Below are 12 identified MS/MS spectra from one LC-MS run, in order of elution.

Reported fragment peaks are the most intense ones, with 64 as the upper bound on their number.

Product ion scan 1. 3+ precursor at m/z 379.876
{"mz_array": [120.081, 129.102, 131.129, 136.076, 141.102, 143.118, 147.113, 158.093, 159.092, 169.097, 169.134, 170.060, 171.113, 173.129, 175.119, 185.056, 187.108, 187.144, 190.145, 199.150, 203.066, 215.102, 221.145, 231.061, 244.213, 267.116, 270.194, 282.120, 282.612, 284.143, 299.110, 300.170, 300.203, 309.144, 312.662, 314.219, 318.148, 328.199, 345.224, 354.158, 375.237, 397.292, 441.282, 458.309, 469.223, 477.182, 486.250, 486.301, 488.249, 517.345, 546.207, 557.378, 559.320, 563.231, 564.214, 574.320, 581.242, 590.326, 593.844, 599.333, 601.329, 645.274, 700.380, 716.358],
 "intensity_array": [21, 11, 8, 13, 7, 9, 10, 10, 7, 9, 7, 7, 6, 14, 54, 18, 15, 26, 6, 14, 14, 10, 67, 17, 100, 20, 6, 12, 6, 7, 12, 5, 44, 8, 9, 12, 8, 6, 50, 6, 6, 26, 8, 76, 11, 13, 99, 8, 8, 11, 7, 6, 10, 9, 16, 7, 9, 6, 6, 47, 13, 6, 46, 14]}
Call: QNHNSVLGIR
Confidence in the match: 0.90
Annotation: 158.093 y1-NH3, 175.119 y1, 221.145 y4-NH3(2+), 270.194 y2-H2O, 282.120 b5-H2O(2+), 282.612 b5-NH3(2+), 328.199 y3-NH3, 345.224 y3, 441.282 y4-NH3, 458.309 y4, 477.182 b4-NH3, 557.378 y5, 563.231 b5-H2O, 564.214 b5-NH3, 581.242 b5

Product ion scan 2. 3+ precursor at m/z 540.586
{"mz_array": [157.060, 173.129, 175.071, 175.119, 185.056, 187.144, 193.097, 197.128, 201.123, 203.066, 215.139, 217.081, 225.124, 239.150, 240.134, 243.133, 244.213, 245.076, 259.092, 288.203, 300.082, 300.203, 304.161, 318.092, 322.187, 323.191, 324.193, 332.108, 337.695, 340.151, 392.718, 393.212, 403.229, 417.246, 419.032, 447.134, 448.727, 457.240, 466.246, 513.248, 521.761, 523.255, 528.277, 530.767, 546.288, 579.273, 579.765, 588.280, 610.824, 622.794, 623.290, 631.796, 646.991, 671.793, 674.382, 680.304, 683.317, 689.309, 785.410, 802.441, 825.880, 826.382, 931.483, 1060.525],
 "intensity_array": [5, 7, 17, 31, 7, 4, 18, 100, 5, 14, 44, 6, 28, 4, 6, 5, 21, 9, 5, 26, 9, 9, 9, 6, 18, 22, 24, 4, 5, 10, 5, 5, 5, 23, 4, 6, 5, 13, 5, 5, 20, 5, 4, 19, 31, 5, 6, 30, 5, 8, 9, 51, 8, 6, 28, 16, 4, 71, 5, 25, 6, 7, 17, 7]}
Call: ELDSDEEQKELER
Confidence in the match: 0.99
Annotation: 175.071 internal DS-CO, 175.119 y1, 185.056 internal DS-H2O, 203.066 internal DS, 215.139 a2, 217.081 internal DE-CO, 225.124 b2-H2O, 243.133 b2, 245.076 internal DE, 259.092 internal EE, 300.082 internal DSD-H2O, 304.161 y2, 318.092 internal DSD, 332.108 internal SDE, 337.695 y5(2+), 340.151 b3-H2O, 392.718 y6-H2O(2+), 393.212 y6-NH3(2+), 417.246 y3, 447.134 internal DSDE, 457.240 y7-H2O(2+), 466.246 y7(2+), 521.761 y8-H2O(2+), 528.277 y4-H2O, 530.767 y8(2+), 546.288 y4, 579.273 y9-H2O(2+), 579.765 y9-NH3(2+), 588.280 y9(2+), 622.794 y10-H2O(2+), 631.796 y10(2+), 674.382 y5, 680.304 y11-H2O(2+), 689.309 y11(2+), 785.410 y6-NH3, 802.441 y6, 931.483 y7, 1060.525 y8

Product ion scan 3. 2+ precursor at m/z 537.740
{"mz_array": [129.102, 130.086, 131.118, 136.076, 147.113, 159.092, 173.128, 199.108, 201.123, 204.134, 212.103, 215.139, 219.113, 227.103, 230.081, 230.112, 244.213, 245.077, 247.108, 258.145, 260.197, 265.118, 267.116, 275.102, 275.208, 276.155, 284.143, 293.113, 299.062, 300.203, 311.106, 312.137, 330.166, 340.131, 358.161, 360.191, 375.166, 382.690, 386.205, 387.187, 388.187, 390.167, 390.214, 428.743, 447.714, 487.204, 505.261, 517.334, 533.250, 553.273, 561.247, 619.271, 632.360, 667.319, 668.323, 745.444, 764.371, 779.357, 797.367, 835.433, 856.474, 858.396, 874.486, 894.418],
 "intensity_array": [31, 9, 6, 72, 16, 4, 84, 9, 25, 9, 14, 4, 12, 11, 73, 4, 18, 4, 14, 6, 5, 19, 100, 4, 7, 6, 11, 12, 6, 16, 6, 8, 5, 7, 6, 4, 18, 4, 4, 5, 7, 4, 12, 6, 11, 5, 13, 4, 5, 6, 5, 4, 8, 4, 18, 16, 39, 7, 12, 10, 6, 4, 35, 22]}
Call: YM(ox)PNYWGK
Confidence in the match: 0.99
Annotation: 129.102 y1-H2O, 130.086 y1-NH3, 136.076 imm Y, 147.113 y1, 159.092 imm W, 204.134 y2, 247.108 b2-CH4SO, 311.106 b2, 382.690 y6(2+), 390.214 y3, 553.273 y4, 667.319 y5, 764.371 y6

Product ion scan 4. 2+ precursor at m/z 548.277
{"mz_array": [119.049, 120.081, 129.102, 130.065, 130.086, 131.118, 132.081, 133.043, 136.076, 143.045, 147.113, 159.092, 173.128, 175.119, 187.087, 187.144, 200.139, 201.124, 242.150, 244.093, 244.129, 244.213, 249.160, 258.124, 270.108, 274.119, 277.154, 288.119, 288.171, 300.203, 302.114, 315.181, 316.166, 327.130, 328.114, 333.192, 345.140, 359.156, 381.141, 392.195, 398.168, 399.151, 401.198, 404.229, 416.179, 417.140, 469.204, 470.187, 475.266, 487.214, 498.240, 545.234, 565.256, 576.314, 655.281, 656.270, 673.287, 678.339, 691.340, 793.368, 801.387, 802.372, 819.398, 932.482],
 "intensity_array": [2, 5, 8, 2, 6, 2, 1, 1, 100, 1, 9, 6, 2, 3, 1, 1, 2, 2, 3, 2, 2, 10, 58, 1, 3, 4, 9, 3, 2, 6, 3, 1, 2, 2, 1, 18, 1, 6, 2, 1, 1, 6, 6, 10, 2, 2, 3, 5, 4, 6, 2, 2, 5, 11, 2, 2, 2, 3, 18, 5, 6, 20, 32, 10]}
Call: YLQDTAAWK
Confidence in the match: 0.99
Annotation: 129.102 y1-H2O, 130.086 y1-NH3, 136.076 imm Y, 147.113 y1, 159.092 imm W, 242.150 internal LQ, 244.093 internal QD, 244.129 internal TAA, 249.160 a2, 258.124 internal AW, 270.108 internal DTA-H2O, 277.154 b2, 288.119 internal DTA, 315.181 y2-H2O, 316.166 y2-NH3, 327.130 internal QDT-H2O, 333.192 y2, 345.140 internal QDT, 359.156 internal DTAA, 401.198 y7-H2O(2+), 404.229 y3, 416.179 internal QDTA, 475.266 y4, 576.314 y5, 691.340 y6, 801.387 y7-H2O, 802.372 y7-NH3, 819.398 y7, 932.482 y8

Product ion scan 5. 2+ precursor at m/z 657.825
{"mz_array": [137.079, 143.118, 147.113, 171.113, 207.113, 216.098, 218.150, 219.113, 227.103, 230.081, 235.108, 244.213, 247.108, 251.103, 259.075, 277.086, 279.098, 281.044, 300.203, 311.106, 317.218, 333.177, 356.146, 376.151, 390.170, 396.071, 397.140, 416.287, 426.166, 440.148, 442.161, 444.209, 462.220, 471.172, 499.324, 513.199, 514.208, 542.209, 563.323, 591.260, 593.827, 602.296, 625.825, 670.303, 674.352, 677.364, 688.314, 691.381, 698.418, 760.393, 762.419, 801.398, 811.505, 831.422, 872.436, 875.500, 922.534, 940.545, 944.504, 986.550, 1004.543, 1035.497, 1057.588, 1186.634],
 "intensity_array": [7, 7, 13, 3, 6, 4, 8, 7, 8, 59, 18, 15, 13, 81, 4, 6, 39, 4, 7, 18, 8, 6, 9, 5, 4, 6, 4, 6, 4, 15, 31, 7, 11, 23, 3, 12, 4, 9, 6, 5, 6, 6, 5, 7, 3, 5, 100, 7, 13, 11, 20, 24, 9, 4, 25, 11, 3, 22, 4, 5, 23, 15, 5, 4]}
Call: YM(ox)ELAQM(ox)VGLK
Confidence in the match: 0.99
Annotation: 147.113 y1, 247.108 b2-CH4SO, 311.106 b2, 317.218 y3, 376.151 b3-CH4SO, 416.287 y4, 440.148 b3, 499.324 y5-CH4SO, 563.323 y5, 625.825 prec-CH4SO(2+), 674.352 y6-NH3, 691.381 y6, 698.418 y7-CH4SO, 762.419 y7, 811.505 y8-CH4SO, 875.500 y8, 940.545 y9-CH4SO, 1004.543 y9
Apparently also in the isolation window: DYYALPEEDAK [z=2] - 218.150 y2, 279.098 b2, 333.177 y3, 442.161 b3, 462.220 y4, 513.199 b4, 591.260 y5, 688.314 y6, 801.398 y7, 872.436 y8, 1035.497 y9

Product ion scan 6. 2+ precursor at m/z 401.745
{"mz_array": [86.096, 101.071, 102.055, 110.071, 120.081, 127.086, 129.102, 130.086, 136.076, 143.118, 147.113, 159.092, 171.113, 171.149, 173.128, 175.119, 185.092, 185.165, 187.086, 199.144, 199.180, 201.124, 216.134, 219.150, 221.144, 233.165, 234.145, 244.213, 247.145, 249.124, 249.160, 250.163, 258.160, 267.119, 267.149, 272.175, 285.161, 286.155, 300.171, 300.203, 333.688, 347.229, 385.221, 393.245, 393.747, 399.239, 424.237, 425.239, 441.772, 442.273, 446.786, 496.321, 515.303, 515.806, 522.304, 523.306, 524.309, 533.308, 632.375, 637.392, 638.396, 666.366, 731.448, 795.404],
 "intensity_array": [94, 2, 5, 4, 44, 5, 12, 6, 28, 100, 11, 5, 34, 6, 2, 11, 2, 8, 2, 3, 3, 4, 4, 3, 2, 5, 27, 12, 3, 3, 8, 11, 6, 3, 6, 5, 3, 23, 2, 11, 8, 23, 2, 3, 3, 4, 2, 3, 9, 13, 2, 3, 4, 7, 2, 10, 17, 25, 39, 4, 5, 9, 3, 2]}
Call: AVVWLSK
Confidence in the match: 0.99
Annotation: 86.096 imm L/I, 129.102 y1-H2O, 130.086 y1-NH3, 143.118 a2, 147.113 y1, 159.092 imm W, 171.113 b2, 171.149 internal VV-CO, 173.128 internal LS-CO, 199.144 internal VV, 201.124 internal LS, 216.134 y2-H2O, 234.145 y2, 258.160 internal VW-CO, 272.175 internal WL-CO, 286.155 internal VW, 300.171 internal WL, 347.229 y3, 385.221 internal VVW, 399.239 internal VWL, 533.308 y4, 632.375 y5, 731.448 y6

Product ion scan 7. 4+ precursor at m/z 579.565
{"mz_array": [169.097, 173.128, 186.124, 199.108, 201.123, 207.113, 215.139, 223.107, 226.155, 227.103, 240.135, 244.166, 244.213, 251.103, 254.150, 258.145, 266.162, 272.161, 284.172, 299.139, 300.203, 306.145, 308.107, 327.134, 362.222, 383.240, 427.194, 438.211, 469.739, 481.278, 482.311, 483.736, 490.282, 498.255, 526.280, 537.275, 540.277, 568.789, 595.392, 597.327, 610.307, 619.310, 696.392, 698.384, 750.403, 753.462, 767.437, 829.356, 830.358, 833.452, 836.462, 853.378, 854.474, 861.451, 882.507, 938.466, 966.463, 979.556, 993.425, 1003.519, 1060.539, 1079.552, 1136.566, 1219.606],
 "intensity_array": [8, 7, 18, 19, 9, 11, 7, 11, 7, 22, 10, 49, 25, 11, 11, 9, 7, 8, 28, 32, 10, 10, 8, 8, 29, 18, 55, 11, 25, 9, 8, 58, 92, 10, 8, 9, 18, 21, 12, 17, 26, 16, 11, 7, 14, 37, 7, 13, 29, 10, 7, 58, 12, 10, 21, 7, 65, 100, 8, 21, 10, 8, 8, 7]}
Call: KGDHVSGGDIIGTVPESALVVHK
Confidence in the match: 0.99
Annotation: 169.097 b2-NH3, 173.128 internal TV-CO, 186.124 b2, 199.108 internal PE-CO, 201.123 internal TV, 227.103 internal PE, 240.135 internal GTV-H2O, 254.150 internal IGT-H2O, 258.145 internal GTV, 266.162 y2-H2O, 272.161 internal IGT, 284.172 y2, 383.240 y3, 427.194 b9(2+), 438.211 b4, 481.278 y9-H2O(2+), 482.311 y4, 483.736 b10(2+), 490.282 y9(2+), 498.255 internal PESAL, 537.275 b5, 540.277 b11(2+), 568.789 b12(2+), 595.392 y5, 597.327 internal PESALV, 610.307 b13-H2O(2+), 619.310 b13(2+), 753.462 y7, 853.378 b9, 882.507 y8, 938.466 a10, 966.463 b10, 979.556 y9, 1079.552 b11, 1136.566 b12, 1219.606 b13-H2O

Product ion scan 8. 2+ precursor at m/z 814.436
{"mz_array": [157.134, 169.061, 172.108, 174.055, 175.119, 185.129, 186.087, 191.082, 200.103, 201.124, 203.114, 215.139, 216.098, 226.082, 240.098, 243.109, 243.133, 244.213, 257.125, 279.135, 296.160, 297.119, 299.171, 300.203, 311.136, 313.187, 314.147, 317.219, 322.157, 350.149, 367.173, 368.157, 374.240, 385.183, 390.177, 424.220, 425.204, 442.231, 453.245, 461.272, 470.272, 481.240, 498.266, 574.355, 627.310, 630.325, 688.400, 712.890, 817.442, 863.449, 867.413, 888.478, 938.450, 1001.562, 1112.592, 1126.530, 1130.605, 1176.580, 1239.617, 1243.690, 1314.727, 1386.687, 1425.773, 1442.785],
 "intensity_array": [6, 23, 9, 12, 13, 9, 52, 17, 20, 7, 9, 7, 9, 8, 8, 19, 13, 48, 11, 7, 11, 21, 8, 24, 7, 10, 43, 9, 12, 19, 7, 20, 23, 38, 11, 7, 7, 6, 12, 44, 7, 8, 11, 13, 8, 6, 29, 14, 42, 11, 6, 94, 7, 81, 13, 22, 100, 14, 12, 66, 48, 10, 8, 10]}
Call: GQQALELAENISGGIK
Confidence in the match: 0.99
Annotation: 157.134 internal AL-CO, 169.061 b2-NH3, 172.108 internal QA-CO, 185.129 internal AL, 186.087 b2, 200.103 internal QA, 201.124 internal IS, 215.139 internal LE-CO, 243.133 internal LE, 257.125 internal QQ, 297.119 b3-NH3, 313.187 internal QAL, 314.147 b3, 317.219 y3, 367.173 b4-H2O, 368.157 b4-NH3, 374.240 y4, 385.183 b4, 442.231 internal QALE, 461.272 y5, 470.272 a5, 481.240 b5-NH3, 498.266 b5, 574.355 y6, 627.310 b6, 688.400 y7, 712.890 y14-H2O(2+), 817.442 y8, 888.478 y9, 1001.562 y10, 1112.592 y11-H2O, 1130.605 y11, 1243.690 y12, 1314.727 y13, 1442.785 y14

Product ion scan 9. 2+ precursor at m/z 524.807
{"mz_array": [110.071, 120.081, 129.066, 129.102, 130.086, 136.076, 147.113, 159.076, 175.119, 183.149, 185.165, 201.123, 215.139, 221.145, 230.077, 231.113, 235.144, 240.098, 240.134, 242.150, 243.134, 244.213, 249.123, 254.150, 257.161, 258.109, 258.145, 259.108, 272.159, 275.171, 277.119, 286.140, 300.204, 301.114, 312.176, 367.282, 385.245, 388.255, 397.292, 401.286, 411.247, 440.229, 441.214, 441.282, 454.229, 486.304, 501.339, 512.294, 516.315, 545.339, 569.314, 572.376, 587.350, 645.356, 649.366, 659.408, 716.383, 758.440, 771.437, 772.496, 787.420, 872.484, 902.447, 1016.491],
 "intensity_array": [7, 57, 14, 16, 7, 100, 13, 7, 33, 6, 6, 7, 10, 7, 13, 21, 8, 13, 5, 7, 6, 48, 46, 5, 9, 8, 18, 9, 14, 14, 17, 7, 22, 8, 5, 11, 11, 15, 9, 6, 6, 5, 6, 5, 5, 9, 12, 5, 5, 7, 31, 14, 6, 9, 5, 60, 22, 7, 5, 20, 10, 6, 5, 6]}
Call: EFISALLQK
Confidence in the match: 0.99
Annotation: 120.081 imm F, 129.102 y1-H2O, 130.086 y1-NH3, 147.113 y1, 249.123 a2, 254.150 internal ISA-H2O, 257.161 y2-H2O, 258.145 y2-NH3, 259.108 b2-H2O, 272.159 internal ISA, 275.171 y2, 277.119 b2, 385.245 internal ISAL, 388.255 y3, 501.339 y4, 572.376 y5, 659.408 y6, 772.496 y7

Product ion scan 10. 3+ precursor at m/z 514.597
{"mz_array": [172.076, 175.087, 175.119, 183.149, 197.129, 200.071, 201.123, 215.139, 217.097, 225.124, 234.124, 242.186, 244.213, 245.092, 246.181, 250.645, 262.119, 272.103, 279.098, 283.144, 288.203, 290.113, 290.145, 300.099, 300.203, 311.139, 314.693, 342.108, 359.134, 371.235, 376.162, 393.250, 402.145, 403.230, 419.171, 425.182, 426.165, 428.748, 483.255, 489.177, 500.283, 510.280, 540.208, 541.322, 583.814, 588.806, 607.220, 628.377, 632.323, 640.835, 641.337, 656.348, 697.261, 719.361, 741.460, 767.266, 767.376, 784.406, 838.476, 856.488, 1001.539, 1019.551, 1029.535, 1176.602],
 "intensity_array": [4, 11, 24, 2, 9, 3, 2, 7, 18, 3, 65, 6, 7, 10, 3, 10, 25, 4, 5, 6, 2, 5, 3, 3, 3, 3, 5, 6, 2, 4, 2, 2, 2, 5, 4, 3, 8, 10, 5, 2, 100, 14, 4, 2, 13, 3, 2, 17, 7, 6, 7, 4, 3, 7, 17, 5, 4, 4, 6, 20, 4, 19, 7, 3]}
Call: NFNFYDLKPLDR
Confidence in the match: 0.99
Annotation: 175.119 y1, 234.124 a2, 242.186 internal LK, 245.092 b2-NH3, 250.645 y4(2+), 262.119 b2, 279.098 internal YD, 283.144 internal FY-CO, 290.145 y2, 311.139 internal FY, 314.693 y5(2+), 359.134 b3-NH3, 371.235 y6(2+), 376.162 b3, 403.230 y3, 425.182 internal NFY, 426.165 internal FYD, 428.748 y7(2+), 483.255 y4-NH3, 500.283 y4, 510.280 y8(2+), 540.208 internal NFYD, 583.814 y9(2+), 628.377 y5, 632.323 y10-NH3(2+), 640.835 y10(2+), 641.337 y10(2+)+i, 741.460 y6, 838.476 y7-H2O, 856.488 y7, 1001.539 y8-H2O, 1019.551 y8

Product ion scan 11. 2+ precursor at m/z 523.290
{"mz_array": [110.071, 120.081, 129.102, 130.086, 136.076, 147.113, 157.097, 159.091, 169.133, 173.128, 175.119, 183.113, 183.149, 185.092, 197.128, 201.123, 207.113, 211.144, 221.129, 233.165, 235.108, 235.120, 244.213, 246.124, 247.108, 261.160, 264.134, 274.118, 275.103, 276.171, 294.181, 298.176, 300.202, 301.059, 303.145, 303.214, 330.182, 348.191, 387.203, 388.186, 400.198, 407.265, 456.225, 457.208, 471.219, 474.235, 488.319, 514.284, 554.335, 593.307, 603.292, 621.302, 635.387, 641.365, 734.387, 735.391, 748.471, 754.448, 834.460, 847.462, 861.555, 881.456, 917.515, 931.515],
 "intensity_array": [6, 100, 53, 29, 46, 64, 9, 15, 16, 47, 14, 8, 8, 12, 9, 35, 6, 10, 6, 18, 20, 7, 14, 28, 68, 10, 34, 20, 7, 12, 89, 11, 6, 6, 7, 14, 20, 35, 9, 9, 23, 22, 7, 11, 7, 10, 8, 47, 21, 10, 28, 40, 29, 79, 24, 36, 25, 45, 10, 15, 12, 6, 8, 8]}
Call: QYLSFIFK
Confidence in the match: 0.99
Annotation: 120.081 imm F, 129.102 y1-H2O, 130.086 y1-NH3, 136.076 imm Y, 147.113 y1, 173.128 internal LS-CO, 183.113 internal LS-H2O, 201.123 internal LS, 207.113 internal SF-CO, 233.165 internal FI-CO, 235.108 internal SF, 261.160 internal FI, 264.134 a2, 274.118 b2-H2O, 275.103 b2-NH3, 276.171 y2-H2O, 294.181 y2, 330.182 internal LSF-H2O, 348.191 internal LSF, 387.203 b3-H2O, 388.186 b3-NH3, 407.265 y3, 474.235 b4-H2O, 514.284 prec-H2O(2+), 554.335 y4, 621.302 b5-H2O, 641.365 y5, 734.387 b6-H2O, 754.448 y6, 881.456 b7-H2O, 917.515 y7
Apparently also in the isolation window: SPLLFVTLR [z=2] - 175.119 y1, 185.092 b2, 298.176 b3, 488.319 y4, 635.387 y5, 748.471 y6, 861.555 y7

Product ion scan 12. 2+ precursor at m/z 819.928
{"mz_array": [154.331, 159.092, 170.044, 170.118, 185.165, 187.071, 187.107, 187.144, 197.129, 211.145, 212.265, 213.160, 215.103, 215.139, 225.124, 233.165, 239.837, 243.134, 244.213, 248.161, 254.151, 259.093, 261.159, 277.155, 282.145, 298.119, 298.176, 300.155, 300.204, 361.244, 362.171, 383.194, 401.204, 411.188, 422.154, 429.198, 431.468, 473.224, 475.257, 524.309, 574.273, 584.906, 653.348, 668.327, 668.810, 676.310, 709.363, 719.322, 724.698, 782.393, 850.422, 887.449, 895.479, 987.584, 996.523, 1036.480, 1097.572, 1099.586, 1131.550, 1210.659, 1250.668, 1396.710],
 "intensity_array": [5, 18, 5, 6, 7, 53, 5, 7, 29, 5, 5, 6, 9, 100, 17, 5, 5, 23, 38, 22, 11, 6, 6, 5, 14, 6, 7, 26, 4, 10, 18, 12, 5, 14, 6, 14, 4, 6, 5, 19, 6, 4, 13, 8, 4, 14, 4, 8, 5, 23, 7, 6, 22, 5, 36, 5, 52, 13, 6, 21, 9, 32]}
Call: EIGELTTIEEYLTK
Confidence in the match: 0.99
Annotation: 187.071 internal GE, 215.139 a2, 225.124 b2-H2O, 243.134 b2, 248.161 y2, 259.093 internal EE, 277.155 internal YL, 282.145 b3-H2O, 300.155 b3, 361.244 y3, 401.204 a4, 411.188 b4-H2O, 422.154 internal EEY, 429.198 b4, 473.224 internal TIEE, 524.309 y4, 653.348 y5, 782.393 y6, 895.479 y7, 996.523 y8, 1097.572 y9, 1210.659 y10, 1396.710 y12

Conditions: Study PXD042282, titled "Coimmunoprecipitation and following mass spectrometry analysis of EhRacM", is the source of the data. The sample material stems from Entamoeba histolytica HM-1:IMSS. Conditions of this sample: strain: HM-1:IMSS; material: trophozoites; genotype: empty vector (pEhEx-HA mock); treatment: DSP crosslinking; medium: BIS medium; extract: anti-HA co-immunoprecipitation eluate. Protease: trypsin. MS instrument: Orbitrap Fusion Lumos.